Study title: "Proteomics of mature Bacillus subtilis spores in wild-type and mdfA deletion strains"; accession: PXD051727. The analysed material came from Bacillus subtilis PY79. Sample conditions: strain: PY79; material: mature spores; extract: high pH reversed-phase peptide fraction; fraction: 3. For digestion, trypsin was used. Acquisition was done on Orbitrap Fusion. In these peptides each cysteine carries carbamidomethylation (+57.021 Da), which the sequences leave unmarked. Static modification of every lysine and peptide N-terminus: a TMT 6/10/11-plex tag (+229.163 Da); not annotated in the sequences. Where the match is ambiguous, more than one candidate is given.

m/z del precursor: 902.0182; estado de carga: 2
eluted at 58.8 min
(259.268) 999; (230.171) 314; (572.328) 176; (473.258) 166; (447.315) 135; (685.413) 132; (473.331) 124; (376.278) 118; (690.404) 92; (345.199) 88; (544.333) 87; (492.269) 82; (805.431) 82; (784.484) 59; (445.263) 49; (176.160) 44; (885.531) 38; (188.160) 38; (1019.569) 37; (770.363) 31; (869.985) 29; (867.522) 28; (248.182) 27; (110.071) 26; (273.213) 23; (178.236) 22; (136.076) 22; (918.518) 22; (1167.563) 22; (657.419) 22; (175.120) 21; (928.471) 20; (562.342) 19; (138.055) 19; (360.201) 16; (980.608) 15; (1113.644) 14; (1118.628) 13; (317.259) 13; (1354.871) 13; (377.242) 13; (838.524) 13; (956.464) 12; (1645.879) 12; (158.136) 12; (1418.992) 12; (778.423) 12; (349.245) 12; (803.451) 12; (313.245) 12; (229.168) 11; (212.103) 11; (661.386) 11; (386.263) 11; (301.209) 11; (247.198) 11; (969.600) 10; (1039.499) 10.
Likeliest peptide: DQVIVTIDGADAK
Confidence in the match: almost certain
Formula: C73[13C]8H137N17[15N]2O26
Calculated mass: 1802.0191 Da
Precursor mass error: +1.5 ppm
Bonds covered: 11 of 12
Protein: Ribonuclease R (rnr, O32231)
Taxon: Bacillus subtilis
Measured neutral mass: 1802.022 Da
Residues the ladder does not order: G9-A10
Labelled peaks: 376.28: y(1); 447.32: y(2); 562.34: y(3); 690.40: y(5); 805.43: y(6); 918.52: y(7); 1019.57: y(8); 1118.63: y(9); 345.20: b(1); 473.26: b(2); 572.33: b(3); 685.41: b(4); 784.48: b(5); 885.53: b(6); 1113.64: b(8); 867.52: b(6)-H2O; 980.61: b(7)-H2O; 445.26: a(2); 544.33: a(3); 657.42: a(4); 230.17: intact tag